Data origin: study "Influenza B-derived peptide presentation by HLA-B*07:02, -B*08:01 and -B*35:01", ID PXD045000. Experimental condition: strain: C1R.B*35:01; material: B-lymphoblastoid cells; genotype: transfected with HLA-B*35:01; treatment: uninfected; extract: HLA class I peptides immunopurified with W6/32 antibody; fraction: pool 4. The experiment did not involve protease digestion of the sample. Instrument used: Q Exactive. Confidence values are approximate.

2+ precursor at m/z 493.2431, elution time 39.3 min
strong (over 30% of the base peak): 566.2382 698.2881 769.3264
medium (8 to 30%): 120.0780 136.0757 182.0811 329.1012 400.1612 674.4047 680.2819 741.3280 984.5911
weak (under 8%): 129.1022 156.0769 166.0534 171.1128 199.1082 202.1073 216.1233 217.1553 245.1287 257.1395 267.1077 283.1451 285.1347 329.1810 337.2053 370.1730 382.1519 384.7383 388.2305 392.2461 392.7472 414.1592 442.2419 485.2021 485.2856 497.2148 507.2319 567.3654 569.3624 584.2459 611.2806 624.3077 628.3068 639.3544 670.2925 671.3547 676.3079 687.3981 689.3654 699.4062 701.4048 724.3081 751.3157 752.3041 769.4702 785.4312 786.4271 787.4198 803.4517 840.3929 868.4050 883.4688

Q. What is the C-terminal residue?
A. V = valine.

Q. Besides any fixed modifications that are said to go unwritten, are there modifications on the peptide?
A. None.

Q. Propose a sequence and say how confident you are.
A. HFDPSNAVV (confidence 0.99)

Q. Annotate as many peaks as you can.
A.
ion	m/z
internal-AV	171.1128
y2+	217.1553
a2+	257.1395
b2+	285.1347
internal-PSNA	370.1730
b3-H2O+	382.1519
b3+	400.1612
internal-DPSN	414.1592
b4+	497.2148
b5-H2O+	566.2382
b5+	584.2459
a6+	670.2925
b6-H2O+	680.2819
b6+	698.2881
a7+	741.3280
b7-H2O+	751.3157
b7-NH3+	752.3041
b7+	769.3264